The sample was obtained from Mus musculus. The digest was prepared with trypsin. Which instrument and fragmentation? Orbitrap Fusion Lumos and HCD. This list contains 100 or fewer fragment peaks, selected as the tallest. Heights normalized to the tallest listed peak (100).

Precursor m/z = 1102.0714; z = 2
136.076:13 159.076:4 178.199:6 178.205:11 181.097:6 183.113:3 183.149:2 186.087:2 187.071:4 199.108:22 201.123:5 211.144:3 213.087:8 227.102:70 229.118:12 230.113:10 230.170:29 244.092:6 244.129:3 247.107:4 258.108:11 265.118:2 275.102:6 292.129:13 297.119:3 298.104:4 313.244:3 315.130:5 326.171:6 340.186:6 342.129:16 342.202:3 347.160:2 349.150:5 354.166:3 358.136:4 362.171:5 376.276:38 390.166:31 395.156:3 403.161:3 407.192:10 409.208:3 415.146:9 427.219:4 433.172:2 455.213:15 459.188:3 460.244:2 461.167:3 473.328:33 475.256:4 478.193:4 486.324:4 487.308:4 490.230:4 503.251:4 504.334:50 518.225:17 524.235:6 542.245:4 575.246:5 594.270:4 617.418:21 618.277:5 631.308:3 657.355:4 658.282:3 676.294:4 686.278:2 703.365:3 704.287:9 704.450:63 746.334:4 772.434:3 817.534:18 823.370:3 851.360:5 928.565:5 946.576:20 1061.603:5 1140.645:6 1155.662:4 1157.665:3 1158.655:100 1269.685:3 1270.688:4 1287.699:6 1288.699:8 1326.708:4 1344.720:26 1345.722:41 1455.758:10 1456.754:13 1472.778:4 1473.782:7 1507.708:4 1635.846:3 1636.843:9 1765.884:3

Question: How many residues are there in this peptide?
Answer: Residue count: 17.

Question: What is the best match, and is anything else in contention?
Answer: IDLPEYQGEPDEISIQK[+229.1629] (confidence 99%)

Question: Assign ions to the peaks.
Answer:
ion	m/z
y1+ +K[+229.1629]	376.276
y2+ +Q	504.334
y3+ +I	617.418
y4+ +S	704.450
y5+ +I	817.534
y6+ +E	946.576
y7+ +D	1061.603
y8+ +P	1158.655
y9+ +E	1287.699
y10+ +G	1344.720
y11+ +Q	1472.778
y12+ +Y	1635.846
b2+ +ID	229.118
b3+ +L	342.202
y2-H2O+	486.324
y2-NH3+	487.308
y6-H2O+	928.565
y8-H2O+	1140.645
y9-H2O+	1269.685
y10-H2O+	1326.708
y11-NH3+	1455.758
a2+	201.123
internal GE-CO	159.076
internal LP-CO	183.149
internal QG	186.087
internal GE	187.071
internal PE-CO	199.108
internal LP	211.144
internal PD	213.087
internal PE	227.102
internal YQ	292.129
internal QGE-H2O	297.119
internal QGE	315.130
internal DLP	326.171
internal LPE	340.186
internal EPD	342.129
internal YQG	349.150
internal PEY	390.166
internal DLPE	455.213
internal EYQG	478.193
internal LPEY	503.251
internal PEYQ	518.225
internal PDEIS	542.245
internal PEYQG	575.246
internal PEYQGE	704.287
immonium Y	136.076
whole tag	230.170
y9-H2O+ iso1	1270.688
y9+ iso1	1288.699
y10+ iso1	1345.722
y11-NH3+ iso1	1456.754
y11+ iso1	1473.782

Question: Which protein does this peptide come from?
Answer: Inosine triphosphate pyrophosphatase (Itpa, Q9D892), residues 40 to 56.